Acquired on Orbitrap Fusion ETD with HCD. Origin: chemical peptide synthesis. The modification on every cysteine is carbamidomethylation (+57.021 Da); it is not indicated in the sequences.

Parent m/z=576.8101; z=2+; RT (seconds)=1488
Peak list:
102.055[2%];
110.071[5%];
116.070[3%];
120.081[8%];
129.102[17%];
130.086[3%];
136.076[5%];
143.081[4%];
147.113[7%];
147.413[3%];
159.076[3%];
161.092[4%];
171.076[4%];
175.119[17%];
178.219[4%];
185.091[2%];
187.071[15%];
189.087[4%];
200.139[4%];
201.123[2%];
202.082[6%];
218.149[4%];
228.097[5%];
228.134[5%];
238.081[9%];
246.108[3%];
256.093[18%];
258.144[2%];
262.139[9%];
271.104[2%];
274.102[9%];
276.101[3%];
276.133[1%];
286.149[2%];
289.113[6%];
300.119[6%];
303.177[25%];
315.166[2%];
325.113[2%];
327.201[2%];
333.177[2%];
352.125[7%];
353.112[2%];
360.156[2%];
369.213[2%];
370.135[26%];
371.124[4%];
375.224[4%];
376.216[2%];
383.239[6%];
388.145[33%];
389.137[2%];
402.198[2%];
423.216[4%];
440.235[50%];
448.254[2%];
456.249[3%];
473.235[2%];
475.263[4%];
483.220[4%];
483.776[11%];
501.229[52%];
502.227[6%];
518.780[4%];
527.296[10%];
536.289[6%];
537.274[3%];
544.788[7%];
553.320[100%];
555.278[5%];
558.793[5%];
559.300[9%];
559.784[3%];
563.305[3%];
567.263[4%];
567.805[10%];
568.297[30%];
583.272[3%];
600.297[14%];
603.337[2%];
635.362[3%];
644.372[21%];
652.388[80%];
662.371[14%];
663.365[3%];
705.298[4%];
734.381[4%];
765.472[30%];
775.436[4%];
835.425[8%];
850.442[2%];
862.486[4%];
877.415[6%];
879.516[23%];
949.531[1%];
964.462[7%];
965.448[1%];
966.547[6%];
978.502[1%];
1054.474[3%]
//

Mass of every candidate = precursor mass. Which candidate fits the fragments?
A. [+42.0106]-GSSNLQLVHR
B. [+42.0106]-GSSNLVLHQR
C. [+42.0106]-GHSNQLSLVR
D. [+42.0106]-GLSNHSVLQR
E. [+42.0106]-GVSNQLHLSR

It is B, [+42.0106]-GSSNLVLHQR. Count of matched b and y ions: 13 for A, 18 for B, 4 for C, 6 for D and 5 for E.

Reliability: good
Ion assignments:
  553.320 y4
  652.388 y5
  501.229 b5
  440.235 y3
  388.145 b4
  765.472 y6
  568.297 prec-17^2
  370.135 b4-18
  303.177 y2
  879.516 y7
  256.093 b3-18
  175.119 y1
  187.071 b2
  600.297 b6
  483.776 y8^2
  527.296 y9^2
  567.805 prec-18^2
  274.102 b3
  383.239 y6^2
  289.113 SSN internal
  202.082 SN internal
  502.227 b5 M+1
  536.289 y4-17
  966.547 y8
  110.071 imm(H)
  228.134 NL internal
  483.220 b5-18
  862.486 y7-17
  518.780 y9-17^2
  200.139 NL-28 internal
  371.124 b4-17
  475.263 y8-17^2
  246.108 a3
  635.362 y5-17
  583.272 b6-17
  159.076 a2
  271.104 SSN-18 internal
  315.166 SNL internal
  850.442 b8
  286.149 y2-17
  360.156 a4
  327.201 NLV internal
  473.235 a5
  402.198 SSNL internal
  978.502 b9